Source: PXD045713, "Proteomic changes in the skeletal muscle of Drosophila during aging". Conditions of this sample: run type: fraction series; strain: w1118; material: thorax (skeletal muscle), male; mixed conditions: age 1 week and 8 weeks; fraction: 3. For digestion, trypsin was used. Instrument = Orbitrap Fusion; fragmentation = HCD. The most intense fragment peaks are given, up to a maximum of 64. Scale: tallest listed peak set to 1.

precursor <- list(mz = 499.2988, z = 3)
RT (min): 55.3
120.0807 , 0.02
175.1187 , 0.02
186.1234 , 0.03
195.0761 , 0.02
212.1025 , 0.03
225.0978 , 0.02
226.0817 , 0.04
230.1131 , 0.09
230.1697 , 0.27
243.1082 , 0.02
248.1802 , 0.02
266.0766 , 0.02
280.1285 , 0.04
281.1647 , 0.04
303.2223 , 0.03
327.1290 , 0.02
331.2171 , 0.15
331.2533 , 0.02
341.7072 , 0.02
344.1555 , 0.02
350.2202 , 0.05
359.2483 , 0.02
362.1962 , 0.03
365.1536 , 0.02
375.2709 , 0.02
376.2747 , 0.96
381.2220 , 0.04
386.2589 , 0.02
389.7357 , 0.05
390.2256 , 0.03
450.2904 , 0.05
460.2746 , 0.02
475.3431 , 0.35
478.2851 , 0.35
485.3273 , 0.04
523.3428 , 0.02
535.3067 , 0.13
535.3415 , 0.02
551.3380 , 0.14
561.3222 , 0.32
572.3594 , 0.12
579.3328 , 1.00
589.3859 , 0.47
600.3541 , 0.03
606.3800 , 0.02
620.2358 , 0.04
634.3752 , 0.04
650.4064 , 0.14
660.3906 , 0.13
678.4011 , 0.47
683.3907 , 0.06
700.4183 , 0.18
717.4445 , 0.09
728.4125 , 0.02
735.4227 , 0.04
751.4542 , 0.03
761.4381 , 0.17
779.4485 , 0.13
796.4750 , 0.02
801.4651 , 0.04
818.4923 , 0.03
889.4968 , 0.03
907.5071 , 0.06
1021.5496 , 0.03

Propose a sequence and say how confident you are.
[TMT6plex]-TFTVTQNVK[TMT6plex]
Confidence: 0.99

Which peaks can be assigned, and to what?
Imm-F: 120.0807
int. TQ-H2O: 212.1025
int. TQ: 230.1131
whole tag: 230.1697
int. QN: 243.1082
a1+: 303.2223
b1+: 331.2171
int. TQN: 344.1555
y1-NH3+: 359.2483
y1+: 376.2747
a2+: 450.2904
b2-H2O+: 460.2746
y2+: 475.3431
b2+: 478.2851
a3+: 551.3380
b3-H2O+: 561.3222
y3-NH3+: 572.3594
b3+: 579.3328
y3+: 589.3859
a4+: 650.4064
b4-H2O+: 660.3906
b4+: 678.4011
y4-NH3+: 700.4183
y4+: 717.4445
a5+: 751.4542
b5-H2O+: 761.4381
b5+: 779.4485
y5-NH3+: 801.4651
y5+: 818.4923
b6-H2O+: 889.4968
b6+: 907.5071
b7+: 1021.5496

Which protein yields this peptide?
Nuclear protein MDM1 (Dmel\CG17816, A8JQV3), residues 827 to 835.

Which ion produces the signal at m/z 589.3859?
m/z 589.3859 is labelled y3+, which refers to the last 3 residues (NVK), charge 1+.

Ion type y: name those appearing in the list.
y1, y2, y3, y4 and y5.